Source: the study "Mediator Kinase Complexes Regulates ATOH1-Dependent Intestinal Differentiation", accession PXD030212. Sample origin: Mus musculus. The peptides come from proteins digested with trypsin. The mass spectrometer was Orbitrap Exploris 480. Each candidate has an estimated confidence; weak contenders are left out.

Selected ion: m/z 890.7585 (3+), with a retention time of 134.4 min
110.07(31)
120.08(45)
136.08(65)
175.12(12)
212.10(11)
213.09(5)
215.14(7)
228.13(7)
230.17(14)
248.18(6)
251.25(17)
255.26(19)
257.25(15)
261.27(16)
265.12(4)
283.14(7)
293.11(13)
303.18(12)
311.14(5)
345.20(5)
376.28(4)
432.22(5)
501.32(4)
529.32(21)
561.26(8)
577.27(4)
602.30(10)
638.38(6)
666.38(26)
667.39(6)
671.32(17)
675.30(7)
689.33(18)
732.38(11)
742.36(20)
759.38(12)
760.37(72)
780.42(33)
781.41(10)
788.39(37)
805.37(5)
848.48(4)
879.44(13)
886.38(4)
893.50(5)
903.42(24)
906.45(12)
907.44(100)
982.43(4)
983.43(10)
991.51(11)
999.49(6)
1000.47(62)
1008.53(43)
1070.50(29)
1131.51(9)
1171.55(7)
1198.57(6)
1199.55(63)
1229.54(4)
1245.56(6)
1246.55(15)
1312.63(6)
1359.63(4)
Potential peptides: {"[TMT6plex]-DQQ[Deamidated]SAFYEILNMPN[Deamidated]LNEEQR": "55%", "[TMT6plex]-DQ[Deamidated]QSAFYEILNMPN[Deamidated]LNEEQR": "40%"}
Positional isomers that this scan does not fully resolve.
Species: Staphylococcus aureus
Fragment ions (top candidate): {"120.08": "F immonium", "136.08": "Y immonium", "175.12": "y1", "213.09": "int. PN[Deamidated]", "228.13": "int. LN", "230.17": "intact tag", "265.12": "int. YE-CO", "283.14": "int. FY-CO", "293.11": "int. YE", "303.18": "y2", "311.14": "int. FY", "345.20": "b1", "432.22": "y3", "561.26": "y4", "602.30": "b3", "671.32": "b4-H2O", "689.33": "b4", "732.38": "a5", "742.36": "b5-H2O", "760.37": "b5", "788.39": "y6", "879.44": "a6", "886.38": "y7-NH3", "903.42": "y7", "907.44": "b6", "1000.47": "y8", "1070.50": "b7", "1131.51": "y9", "1171.55": "a8", "1199.55": "b8", "1245.56": "y10", "1312.63": "b9"}